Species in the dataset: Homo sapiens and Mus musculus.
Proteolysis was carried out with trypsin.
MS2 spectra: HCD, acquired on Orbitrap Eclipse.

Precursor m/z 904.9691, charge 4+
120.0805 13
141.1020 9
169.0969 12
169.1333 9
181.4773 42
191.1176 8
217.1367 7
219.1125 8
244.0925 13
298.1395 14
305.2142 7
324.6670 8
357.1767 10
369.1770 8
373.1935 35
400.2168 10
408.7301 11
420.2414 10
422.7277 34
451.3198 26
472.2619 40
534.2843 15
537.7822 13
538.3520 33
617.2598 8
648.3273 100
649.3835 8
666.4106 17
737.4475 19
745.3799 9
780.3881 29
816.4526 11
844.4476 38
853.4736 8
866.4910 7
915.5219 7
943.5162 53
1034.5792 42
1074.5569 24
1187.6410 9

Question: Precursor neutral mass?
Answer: With 1.00728 as the proton mass, (m/z − 1.00728) × 4 = 3615.847 Da.

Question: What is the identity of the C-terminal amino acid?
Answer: Lysine, symbol K.

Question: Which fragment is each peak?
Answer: y1 = 451.3198, y2 = 538.3520, y3 = 666.4106, y4 = 737.4475, y5 = 866.4910, y7 = 1034.5792, b1 = 420.2414, b2 = 534.2843, b3 = 648.3273, b4 = 745.3799, b5 = 844.4476, b6 = 943.5162, b7 = 1074.5569, b8 = 1187.6410, y3-NH3 = 649.3835, a5 = 816.4526, a6 = 915.5219, PA-CO internal = 141.1020, PA internal = 169.0969, AF-CO internal = 191.1176, AF internal = 219.1125, EN internal = 244.0925, PAE internal = 298.1395, LEN internal = 357.1767, PAEA internal = 369.1770, imm F = 120.0805, intact tag = 305.2142

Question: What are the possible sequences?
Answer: [TMTpro]-DNNPVVMLENELMYGVAFELPAEAQSK[TMTpro]
Estimated probability: 99%
Lower-ranked matches: none in contention

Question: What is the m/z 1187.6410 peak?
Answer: m/z 1187.6410 is due to b8, that is, the first 8 residues (DNNPVVML), charge 1+.